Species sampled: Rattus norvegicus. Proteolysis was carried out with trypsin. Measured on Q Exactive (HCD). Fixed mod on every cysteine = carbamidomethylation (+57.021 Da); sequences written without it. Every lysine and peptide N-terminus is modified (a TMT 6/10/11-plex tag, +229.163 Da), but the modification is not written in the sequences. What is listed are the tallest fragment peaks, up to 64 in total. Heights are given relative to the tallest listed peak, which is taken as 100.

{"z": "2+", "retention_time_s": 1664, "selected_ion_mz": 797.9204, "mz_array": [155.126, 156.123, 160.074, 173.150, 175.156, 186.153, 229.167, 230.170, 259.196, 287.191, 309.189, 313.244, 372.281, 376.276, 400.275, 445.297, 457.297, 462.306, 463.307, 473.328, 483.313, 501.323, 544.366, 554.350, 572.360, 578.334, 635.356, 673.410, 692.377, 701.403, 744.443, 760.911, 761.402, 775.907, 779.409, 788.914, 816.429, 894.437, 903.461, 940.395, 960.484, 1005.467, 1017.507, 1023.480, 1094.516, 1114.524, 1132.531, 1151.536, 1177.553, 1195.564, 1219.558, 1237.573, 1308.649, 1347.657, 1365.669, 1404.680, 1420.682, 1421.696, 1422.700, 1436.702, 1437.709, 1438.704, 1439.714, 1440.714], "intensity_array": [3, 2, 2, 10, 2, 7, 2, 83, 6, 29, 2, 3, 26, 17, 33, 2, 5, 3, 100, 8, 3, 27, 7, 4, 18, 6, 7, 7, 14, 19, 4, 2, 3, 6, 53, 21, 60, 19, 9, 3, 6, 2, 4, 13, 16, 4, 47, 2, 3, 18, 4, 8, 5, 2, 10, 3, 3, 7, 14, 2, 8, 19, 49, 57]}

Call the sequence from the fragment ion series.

For precursor m/z 797.9204 and charge 2+: neutral mass 1593.826 Da.

y series, C-terminal residue first, counted from water plus a proton (19.018):
y1 376.276: +357.258 = K(+229.16)
y2 463.307: +87.031 = S
y3 578.334: +115.027 = D
y4 635.356: +57.022 = G
y5 692.377: +57.021 = G
y6 779.409: +87.032 = S
y7 894.437: +115.028 = D
y8 1023.480: +129.043 = E
y9 1094.516: +71.036 = A
y10 1195.564: +101.048 = T
y11 1308.649: +113.085 = L/I
Last y ion to whole peptide (MH+): 286.18 = G with the terminal +229.16

b ions, from the N-terminus, starting at a proton (1.007):
b1 287.191: +286.184 = G with the terminal +229.16
b2 400.275: +113.084 = L/I
b3 501.323: +101.048 = T
b4 572.360: +71.037 = A
b5 701.403: +129.043 = E
b6 816.429: +115.026 = D
b7 903.461: +87.032 = S
b8 960.484: +57.023 = G
b9 1017.507: +57.023 = G
b10 1132.531: +115.024 = D
b11 1219.558: +87.027 = S
Gap between the last b ion and the whole peptide (MH+, less water): 357.26 = K(+229.16)

Matched to GLTAEDSGGDSK, 1593.825 Da calc. The steps do not tell L from I, so the letters chosen there are not shown by the ladders.

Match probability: 99%
Labelled peaks: y1 = 376.276, y2 = 463.307, y3 = 578.334, y4 = 635.356, y5 = 692.377, y6 = 779.409, y7 = 894.437, y8 = 1023.480, y9 = 1094.516, y10 = 1195.564, y11 = 1308.649, b1 = 287.191, b2 = 400.275, b3 = 501.323, b4 = 572.360, b5 = 701.403, b6 = 816.429, b7 = 903.461, b8 = 960.484, b9 = 1017.507, b10 = 1132.531, b11 = 1219.558, y2-H2O = 445.297, y6-H2O = 761.402, y8-H2O = 1005.467, y10-H2O = 1177.553, b3-H2O = 483.313, b4-H2O = 554.350, b10-H2O = 1114.524, a1 = 259.196, a2 = 372.281, a3 = 473.328, a4 = 544.366, a5 = 673.410, prec-H2O++ = 788.914, whole tag = 230.170